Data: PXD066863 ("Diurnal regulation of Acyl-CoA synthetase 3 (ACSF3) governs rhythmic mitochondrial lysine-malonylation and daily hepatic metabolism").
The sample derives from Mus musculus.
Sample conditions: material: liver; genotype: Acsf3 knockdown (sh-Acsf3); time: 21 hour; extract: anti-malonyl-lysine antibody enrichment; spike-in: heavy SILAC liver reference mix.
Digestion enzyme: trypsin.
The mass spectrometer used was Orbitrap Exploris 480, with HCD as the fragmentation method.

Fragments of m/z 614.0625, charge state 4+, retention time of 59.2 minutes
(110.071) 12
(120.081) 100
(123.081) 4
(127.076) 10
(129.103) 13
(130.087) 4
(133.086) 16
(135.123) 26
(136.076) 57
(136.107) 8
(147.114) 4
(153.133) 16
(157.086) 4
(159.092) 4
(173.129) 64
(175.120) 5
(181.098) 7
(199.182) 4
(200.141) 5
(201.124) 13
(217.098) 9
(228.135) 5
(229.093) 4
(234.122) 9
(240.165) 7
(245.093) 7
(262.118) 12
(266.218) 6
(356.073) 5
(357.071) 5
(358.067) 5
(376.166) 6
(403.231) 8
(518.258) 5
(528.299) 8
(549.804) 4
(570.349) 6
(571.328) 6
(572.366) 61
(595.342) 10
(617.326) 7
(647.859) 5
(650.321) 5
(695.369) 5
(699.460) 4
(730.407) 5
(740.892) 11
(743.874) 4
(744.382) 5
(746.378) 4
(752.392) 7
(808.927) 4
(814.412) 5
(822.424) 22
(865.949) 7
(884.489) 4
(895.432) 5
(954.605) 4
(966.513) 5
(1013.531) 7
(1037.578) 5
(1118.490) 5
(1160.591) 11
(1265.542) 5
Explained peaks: 153.133 (y1 +K(+6)) | 240.165 (y2 +S) | 403.231 (y3 +Y) | 518.258 (y4 +D) | 617.326 (y5 +V) | 730.407 (y6 +L) | 1037.578 (y9 +GHI) | 695.369 (y12^2 +TNH) | 752.392 (y13^2 +N) | 808.927 (y14^2 +L) | 865.949 (y15^2 +N) | 262.118 (b2 +FN) | 376.166 (b3 +N) | 135.123 (y1-18) | 136.107 (y1-17) | 743.874 (y13-17^2) | 245.093 (b2-17) | 234.122 (a2) | 173.129 (internal-SL-28) | 200.141 (internal-LN-28) | 201.124 (internal-SL) | 228.135 (internal-LN) | 229.093 (internal-NN) | 110.071 (imm(H)) | 120.081 (imm(F)) | 136.076 (imm(Y)) | 744.382 (y13-17^2+i)
Possible sequences:
1. FNNFSLNLNTNHGHILVDYSK(+6) - 0.99
Formula: C104[13C]6H163N31O33; Error: -0.9 ppm; Bonds covered: 13 of 20; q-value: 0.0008; Stretches of unproven order: F1-N2, F4-L6, T10-H12, G13-I15